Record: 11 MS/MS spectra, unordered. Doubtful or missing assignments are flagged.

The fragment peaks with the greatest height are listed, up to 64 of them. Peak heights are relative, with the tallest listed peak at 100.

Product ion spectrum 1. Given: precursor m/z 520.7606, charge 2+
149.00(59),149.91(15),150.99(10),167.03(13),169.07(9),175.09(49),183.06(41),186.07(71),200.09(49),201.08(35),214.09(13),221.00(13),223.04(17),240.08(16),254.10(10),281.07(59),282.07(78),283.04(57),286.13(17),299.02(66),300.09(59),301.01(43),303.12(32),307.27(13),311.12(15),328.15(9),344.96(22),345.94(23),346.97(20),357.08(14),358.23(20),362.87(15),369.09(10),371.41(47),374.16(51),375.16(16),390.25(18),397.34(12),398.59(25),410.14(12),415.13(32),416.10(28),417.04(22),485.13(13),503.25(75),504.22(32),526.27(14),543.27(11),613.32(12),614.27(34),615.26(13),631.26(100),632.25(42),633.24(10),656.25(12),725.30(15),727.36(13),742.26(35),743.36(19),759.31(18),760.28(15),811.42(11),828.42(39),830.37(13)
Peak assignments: y1 at 175.09; y2 at 303.12; y3 at 374.16; y4 at 503.25; y5 at 631.26; y6 at 759.31; y7 at 830.37; b3 at 282.07; b4 at 410.14; y2-NH3 at 286.13; a2 at 183.06; a3 at 254.10; y3 isotope at 375.16; y4 isotope at 504.22; y5 isotope at 632.25
Interpretation: [-17.0265]-QVAQQEAQR
How sure: 99%
Matched intensity: 33%
Observed mass: 1039.507 Da

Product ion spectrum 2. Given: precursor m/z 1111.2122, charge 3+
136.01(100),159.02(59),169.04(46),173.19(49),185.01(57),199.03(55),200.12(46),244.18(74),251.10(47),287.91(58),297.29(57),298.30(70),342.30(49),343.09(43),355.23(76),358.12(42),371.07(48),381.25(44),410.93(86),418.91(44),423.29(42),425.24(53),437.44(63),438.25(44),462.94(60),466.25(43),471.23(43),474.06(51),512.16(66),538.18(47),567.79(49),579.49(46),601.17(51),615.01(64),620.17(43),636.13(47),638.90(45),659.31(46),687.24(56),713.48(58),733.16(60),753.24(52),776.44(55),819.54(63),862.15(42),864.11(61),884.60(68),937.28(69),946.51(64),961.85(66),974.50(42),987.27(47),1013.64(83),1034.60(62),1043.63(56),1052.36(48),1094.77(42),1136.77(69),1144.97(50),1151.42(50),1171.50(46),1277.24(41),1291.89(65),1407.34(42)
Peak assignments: none
Interpretation: no confident match
Observed mass: 3330.615 Da

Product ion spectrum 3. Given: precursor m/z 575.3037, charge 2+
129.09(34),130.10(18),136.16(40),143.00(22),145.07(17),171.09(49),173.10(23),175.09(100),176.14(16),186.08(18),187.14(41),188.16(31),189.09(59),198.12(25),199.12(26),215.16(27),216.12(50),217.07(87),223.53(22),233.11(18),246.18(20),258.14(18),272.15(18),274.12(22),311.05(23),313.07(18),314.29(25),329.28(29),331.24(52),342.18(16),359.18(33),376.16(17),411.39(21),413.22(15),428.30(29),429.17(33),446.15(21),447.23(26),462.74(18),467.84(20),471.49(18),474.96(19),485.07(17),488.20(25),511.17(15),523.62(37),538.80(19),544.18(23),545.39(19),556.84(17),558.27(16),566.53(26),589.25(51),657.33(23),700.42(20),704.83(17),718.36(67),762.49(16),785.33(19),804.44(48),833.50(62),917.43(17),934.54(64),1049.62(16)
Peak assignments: none
Interpretation: no reliable match
Observed mass: 1148.593 Da

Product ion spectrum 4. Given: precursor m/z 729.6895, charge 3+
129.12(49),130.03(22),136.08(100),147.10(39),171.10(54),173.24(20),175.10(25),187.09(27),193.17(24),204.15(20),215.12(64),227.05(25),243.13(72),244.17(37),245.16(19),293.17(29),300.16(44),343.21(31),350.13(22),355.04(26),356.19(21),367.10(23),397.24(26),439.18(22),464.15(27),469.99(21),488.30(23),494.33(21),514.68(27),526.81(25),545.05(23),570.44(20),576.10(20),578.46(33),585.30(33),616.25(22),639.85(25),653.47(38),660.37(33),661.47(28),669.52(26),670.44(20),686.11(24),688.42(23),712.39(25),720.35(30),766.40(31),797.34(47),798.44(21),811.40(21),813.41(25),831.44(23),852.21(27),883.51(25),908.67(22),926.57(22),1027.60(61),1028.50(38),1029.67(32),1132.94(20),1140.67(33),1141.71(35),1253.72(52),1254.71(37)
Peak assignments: none
Interpretation: none found
Observed mass: 2186.047 Da

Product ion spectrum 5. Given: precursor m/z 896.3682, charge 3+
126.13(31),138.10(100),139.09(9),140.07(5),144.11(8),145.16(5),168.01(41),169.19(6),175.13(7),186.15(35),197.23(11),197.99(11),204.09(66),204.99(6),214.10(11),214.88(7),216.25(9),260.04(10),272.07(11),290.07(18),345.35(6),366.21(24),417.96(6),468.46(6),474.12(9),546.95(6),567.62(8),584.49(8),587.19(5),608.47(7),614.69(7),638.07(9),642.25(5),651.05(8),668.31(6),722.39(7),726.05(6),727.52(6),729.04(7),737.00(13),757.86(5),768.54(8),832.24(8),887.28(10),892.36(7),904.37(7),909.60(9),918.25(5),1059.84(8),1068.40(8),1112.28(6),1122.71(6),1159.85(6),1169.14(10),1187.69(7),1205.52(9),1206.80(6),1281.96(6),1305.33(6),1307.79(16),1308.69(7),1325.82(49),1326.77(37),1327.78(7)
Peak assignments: none
Interpretation: unknown
Observed mass: 2686.083 Da

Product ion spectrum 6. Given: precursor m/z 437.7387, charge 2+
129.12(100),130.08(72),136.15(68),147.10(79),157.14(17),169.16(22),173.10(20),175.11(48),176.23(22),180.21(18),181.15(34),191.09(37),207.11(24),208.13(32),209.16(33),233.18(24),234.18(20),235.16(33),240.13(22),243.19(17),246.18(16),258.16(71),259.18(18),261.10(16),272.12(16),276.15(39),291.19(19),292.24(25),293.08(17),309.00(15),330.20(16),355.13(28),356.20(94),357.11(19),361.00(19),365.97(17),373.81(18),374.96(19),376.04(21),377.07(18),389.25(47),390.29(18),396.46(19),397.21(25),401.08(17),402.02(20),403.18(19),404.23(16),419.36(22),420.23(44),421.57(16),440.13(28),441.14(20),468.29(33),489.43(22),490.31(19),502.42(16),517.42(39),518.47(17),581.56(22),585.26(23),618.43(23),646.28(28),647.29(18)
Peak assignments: y1 at 147.10; y2 at 276.15; y3 at 389.25; y5 at 517.42; y6 at 646.28; y1-H2O at 129.12; y5 isotope at 518.47
Interpretation: [+42.0106]-GKEAGIEK picked at isotope +1
How sure: 50%
Other possibilities: QVEQLEK picked at isotope +1 (confidence 40%)
Observed mass: 873.463 Da (M+1 peak)

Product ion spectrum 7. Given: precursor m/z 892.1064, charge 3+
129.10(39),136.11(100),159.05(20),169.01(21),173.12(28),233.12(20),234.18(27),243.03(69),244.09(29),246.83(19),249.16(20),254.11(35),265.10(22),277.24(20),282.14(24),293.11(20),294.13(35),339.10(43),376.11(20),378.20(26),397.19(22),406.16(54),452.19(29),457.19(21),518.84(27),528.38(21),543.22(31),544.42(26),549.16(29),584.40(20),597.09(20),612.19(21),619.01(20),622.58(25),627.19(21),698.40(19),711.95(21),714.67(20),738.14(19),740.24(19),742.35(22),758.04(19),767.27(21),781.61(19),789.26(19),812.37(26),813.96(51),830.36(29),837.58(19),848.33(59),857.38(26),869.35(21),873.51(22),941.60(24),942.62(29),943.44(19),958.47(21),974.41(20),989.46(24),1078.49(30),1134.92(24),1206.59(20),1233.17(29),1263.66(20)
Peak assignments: none
Interpretation: no peptide assigned
Observed mass: 2673.297 Da

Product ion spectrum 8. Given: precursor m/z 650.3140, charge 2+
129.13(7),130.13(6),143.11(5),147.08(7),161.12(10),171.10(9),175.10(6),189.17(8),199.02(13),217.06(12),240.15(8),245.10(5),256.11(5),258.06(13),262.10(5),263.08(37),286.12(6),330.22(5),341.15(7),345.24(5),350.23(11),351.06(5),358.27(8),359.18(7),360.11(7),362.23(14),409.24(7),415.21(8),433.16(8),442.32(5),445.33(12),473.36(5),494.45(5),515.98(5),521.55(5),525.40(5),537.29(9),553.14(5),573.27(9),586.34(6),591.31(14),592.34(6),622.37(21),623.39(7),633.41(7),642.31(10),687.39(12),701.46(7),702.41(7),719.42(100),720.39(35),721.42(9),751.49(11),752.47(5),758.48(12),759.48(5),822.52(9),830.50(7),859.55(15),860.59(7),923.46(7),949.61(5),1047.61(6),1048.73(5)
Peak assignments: none
Interpretation: not identified
Observed mass: 1298.613 Da

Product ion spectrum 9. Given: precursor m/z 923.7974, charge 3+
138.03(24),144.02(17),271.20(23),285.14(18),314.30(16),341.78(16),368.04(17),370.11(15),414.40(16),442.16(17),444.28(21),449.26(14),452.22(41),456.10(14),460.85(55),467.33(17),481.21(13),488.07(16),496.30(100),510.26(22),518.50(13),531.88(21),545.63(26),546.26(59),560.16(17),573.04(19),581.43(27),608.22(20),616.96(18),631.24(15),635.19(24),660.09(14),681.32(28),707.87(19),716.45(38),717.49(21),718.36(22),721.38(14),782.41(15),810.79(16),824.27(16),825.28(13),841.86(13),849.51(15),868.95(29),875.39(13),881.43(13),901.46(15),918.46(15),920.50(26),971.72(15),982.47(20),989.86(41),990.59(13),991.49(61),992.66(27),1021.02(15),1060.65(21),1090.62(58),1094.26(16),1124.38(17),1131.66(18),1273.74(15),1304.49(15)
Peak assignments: y7 at 782.41; y8 at 881.43; y9 at 982.47; b3 at 271.20; b7 at 721.38; b9 at 920.50; b9^2 at 460.85; b10 at 991.49; b10^2 at 496.30; b11 at 1090.62; b11^2 at 546.26; b12^2 at 581.43; b13^2 at 616.96; b15^2 at 716.45; b8 or b19-H2O^2 at 849.51; b10 isotope at 992.66
Interpretation: AAQHQANQAAVAAQAAAAAATVM[+15.9949]TQSTAK picked at isotope +1
How sure: 99%
Matched intensity: 39%
Observed mass: 2768.370 Da (M+1 peak)

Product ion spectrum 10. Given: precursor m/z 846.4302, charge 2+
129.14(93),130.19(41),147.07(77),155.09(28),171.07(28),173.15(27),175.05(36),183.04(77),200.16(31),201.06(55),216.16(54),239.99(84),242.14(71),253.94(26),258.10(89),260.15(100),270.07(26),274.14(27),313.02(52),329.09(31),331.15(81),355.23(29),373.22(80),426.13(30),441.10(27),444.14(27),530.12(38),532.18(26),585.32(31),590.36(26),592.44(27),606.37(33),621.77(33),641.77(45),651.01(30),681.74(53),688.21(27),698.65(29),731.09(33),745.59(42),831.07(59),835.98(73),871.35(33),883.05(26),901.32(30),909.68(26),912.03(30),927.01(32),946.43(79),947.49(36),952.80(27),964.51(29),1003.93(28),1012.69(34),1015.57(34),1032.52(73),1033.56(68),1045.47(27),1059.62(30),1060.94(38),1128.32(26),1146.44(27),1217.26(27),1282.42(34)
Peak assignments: y1 at 147.07; y2 at 260.15; y3 at 373.22; y7 at 745.59; y10 at 1032.52; y13^2 at 681.74; b2 at 201.06; b3 at 258.10; b4 at 329.09; b5 at 444.14; b10 at 946.43; b12 at 1146.44; y1-H2O at 129.14; y2-H2O at 242.14; y3-H2O at 355.23; b2-H2O at 183.04; b3-H2O at 239.99; b5-H2O at 426.13; a2 at 173.15; b10 isotope at 947.49
Interpretation: [+42.0106]-ASGADSKGDDLSTAILK picked at isotope +1
How sure: 99%
Matched intensity: 43%
Observed mass: 1690.846 Da (M+1 peak)

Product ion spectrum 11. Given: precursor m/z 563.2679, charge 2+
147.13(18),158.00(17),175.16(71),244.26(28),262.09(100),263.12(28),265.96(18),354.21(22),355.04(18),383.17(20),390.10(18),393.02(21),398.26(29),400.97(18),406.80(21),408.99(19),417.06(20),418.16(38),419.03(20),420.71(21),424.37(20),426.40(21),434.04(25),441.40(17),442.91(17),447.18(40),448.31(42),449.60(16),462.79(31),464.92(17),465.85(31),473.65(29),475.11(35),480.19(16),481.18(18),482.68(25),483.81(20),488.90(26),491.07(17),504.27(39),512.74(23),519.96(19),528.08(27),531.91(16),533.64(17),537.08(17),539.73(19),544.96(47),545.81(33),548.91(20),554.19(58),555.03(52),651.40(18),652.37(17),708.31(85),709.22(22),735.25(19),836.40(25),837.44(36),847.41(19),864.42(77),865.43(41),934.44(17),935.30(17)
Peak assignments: y1 at 175.16; y4 at 448.31; y7 at 735.25; b8 at 836.40; b9-NH3 at 934.44; precursor-H2O^2 at 554.19
Interpretation: RFSEGTSADR
How sure: 75%
Other possibilities: other (confidence 25%)
Observed mass: 1124.521 Da

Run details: Organism: Mus musculus. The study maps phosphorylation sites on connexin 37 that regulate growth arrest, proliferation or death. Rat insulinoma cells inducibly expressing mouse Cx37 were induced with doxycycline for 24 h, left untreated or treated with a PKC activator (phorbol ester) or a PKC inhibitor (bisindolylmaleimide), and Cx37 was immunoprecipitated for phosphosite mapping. The spectra were recorded on Orbitrap Fusion Lumos. Fragment masses are of low resolution, good to about 0.5 m/z.